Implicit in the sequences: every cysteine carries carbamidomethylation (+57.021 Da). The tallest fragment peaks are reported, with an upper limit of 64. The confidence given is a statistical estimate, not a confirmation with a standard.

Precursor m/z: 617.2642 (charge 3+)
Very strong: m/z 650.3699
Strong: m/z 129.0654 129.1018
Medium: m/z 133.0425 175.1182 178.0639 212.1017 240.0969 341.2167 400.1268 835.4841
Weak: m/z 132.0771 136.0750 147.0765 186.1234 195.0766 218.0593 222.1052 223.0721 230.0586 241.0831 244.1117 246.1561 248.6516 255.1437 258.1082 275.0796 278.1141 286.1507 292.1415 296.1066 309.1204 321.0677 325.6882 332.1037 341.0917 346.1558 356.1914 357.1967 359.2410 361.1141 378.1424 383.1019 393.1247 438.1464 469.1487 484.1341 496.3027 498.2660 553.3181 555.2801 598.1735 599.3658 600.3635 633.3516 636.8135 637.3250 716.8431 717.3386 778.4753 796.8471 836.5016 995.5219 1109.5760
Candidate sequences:
  EQCCYNCGKPGHLAR: 99%
Mods: only the fixed ones
Monoisotopic mass: 1848.7818 Da
Precursor error: -6.0 ppm
Cleavages seen: 13 of 14
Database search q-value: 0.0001
Order taken from the database: E1-Q2
Peaks accounted for: 175.1182 (y1 +R) | 246.1561 (y2 +A) | 359.2410 (y3 +L) | 496.3027 (y4 +H) | 248.6516 (y4 2+) | 553.3181 (y5 +G) | 650.3699 (y6 +P) | 325.6882 (y6 2+) | 778.4753 (y7 +K) | 835.4841 (y8 +G) | 995.5219 (y9 +C) | 498.2660 (y9 2+) | 1109.5760 (y10 +N) | 555.2801 (y10 2+) | 636.8135 (y11 2+ +Y) | 716.8431 (y12 2+ +C) | 796.8471 (y13 2+ +C) | 258.1082 (b2 +EQ) | 633.3516 (y6-NH3) | 240.0969 (b2-H2O) | 241.0831 (b2-NH3) | 400.1268 (b3-H2O) | 186.1234 (internal GK) | 218.0593 (internal CG) | 275.0796 (internal NC) | 278.1141 (internal YN) | 292.1415 (internal PGH) | 321.0677 (internal CC) | 332.1037 (internal NCG) | 346.1558 (internal CGK) | 438.1464 (internal CYN) | 484.1341 (internal CCY) | 598.1735 (internal CCYN) | 133.0425 (Imm-C(cam)) | 136.0750 (Imm-Y) | 717.3386 (y12 2+ iso1)

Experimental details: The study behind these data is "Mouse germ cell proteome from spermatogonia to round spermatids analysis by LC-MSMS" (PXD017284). Taxon: Mus musculus. Recorded for this sample: material: male germ cells; fraction: fraction 2. Proteolysis was carried out with trypsin. Peptides were fragmented with HCD and the spectra were recorded on Q Exactive HF.